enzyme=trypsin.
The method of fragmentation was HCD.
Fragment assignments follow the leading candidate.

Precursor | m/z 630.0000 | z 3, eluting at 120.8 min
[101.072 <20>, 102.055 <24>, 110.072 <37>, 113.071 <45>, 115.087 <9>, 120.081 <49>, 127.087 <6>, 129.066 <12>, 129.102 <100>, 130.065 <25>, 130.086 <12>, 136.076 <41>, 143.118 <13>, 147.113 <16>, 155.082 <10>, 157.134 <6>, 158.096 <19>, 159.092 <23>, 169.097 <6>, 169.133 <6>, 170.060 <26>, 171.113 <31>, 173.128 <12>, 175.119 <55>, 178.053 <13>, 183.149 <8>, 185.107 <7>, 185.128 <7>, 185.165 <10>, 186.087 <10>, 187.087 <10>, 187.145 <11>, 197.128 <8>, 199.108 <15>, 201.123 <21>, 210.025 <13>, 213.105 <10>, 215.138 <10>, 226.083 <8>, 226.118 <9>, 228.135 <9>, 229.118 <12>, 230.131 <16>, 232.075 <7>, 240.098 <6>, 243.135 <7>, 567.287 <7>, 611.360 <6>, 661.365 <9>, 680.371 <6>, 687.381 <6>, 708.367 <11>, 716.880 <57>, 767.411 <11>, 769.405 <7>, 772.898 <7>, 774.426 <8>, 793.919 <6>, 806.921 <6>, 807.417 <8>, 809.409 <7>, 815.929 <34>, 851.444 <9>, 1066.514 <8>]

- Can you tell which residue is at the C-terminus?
  R = arginine.

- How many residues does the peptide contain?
  It has 16 residues.

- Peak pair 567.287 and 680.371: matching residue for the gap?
  Difference 113.084, in line with leucine or isoleucine (L/I) (residue mass 113.084).

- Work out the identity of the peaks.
  101.072: immonium Q, 102.055: immonium E, 136.076: immonium Y, 159.092: immonium W, 175.119: y1, 230.131: a2, 567.287: y5, 680.371: y6, 708.367: y12-NH3++, 716.880: y12++, 767.411: y13++, 806.921: y14-H2O++, 807.417: y14-NH3++, 809.409: y7, 815.929: y14++, 851.444: y15++

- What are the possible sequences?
  WAPTPERLQELSAAYR
Confidence in the match: fairly high, 90%
Not ruled out: none in contention

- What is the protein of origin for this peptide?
  mRNA (2'-O-methyladenosine-N(6)-)-methyltransferase (PCIF1, Q9H4Z3), residues 653 to 668.